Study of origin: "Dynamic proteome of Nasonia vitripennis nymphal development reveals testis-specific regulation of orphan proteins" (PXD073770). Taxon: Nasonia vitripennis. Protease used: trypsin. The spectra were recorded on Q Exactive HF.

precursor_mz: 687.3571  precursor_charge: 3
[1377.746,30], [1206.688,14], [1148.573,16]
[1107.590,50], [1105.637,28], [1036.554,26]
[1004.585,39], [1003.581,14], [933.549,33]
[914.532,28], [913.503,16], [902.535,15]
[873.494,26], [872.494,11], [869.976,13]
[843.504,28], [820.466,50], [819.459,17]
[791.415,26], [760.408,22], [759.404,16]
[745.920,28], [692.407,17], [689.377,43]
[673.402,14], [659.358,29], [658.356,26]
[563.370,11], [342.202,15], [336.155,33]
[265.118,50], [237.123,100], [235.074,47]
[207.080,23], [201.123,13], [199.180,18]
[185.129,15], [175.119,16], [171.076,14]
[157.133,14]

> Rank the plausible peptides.
- M[+15.9949]SSTFIGNTTAIQELFKR: 0.99

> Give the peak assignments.
ion	m/z
internal AI-CO	157.133
b2-CH4SO	171.076
y1	175.119
internal AI	185.129
a2	207.080
b2	235.074
internal STF	336.155
y4	563.370
y12²⁺	689.377
y5	692.407
y13²⁺	745.920
y14²⁺	819.459
y6	820.466
y15²⁺	869.976
y16²⁺	913.503
y7	933.549
y8	1004.585
y9	1105.637
y10	1206.688
y12	1377.746

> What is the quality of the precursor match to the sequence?
The calculated m/z comes out at 687.3542, for an error of +4.2 ppm.